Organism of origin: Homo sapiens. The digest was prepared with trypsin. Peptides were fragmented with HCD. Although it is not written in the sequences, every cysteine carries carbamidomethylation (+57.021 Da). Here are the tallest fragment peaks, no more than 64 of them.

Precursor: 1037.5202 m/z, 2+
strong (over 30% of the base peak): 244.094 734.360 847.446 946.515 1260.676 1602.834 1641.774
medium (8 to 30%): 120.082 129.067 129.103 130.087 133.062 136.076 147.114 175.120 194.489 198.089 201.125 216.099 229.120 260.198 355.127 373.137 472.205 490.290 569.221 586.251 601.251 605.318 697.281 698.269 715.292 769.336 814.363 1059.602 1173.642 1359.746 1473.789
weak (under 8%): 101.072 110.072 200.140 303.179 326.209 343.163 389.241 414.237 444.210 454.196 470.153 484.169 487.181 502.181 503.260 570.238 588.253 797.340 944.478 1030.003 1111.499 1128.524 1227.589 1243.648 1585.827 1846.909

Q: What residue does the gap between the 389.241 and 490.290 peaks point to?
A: Delta = 101.049; match: threonine (T) (residue mass 101.048).

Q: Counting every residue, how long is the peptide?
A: 18 residues.

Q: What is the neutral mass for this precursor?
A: Taking the proton mass 1.00728 off the m/z and then multiplying by 2 gives 2073.026 Da.

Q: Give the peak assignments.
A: y(1)-H2O+ at 129.10, y(1)-NH3+ at 130.09, y(1)+ at 147.11, a(2)+ at 201.13, EN-CO internal at 216.10, b(2)+ at 229.12, EN internal at 244.09, y(2)+ at 260.20, b(3)+ at 343.16, ENQ(deam)-H2O internal at 355.13, ENQ(deam) internal at 373.14, y(3)+ at 389.24, VSNL internal at 414.24, a(4)+ at 444.21, b(4)-H2O+ at 454.20, b(4)+ at 472.21, NQ(deam)EN internal at 487.18, y(4)+ at 490.29, ENQ(deam)E internal at 502.18, b(5)+ at 601.25, y(5)+ at 605.32, b(6)-H2O+ at 697.28, b(6)-NH3+ at 698.27, b(6)+ at 715.29, y(6)+ at 734.36, b(7)-NH3+ at 797.34, b(7)+ at 814.36, y(7)+ at 847.45, y(8)+ at 946.52, y(9)+ at 1059.60, b(10)-NH3+ at 1111.50, b(10)+ at 1128.52, y(10)+ at 1173.64, b(11)+ at 1227.59, y(11)-NH3+ at 1243.65, y(11)+ at 1260.68, y(12)+ at 1359.75, y(13)+ at 1473.79, y(14)+ at 1602.83

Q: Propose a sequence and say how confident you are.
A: VENQ(deam)ENVSNLVIEDTELK
P(correct): 0.95

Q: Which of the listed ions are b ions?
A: b2, b3, b4, b5, b6, b7, b10 and b11.

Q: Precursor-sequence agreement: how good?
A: Since the calculated m/z is 1037.5130, the error works out to +7.0 ppm.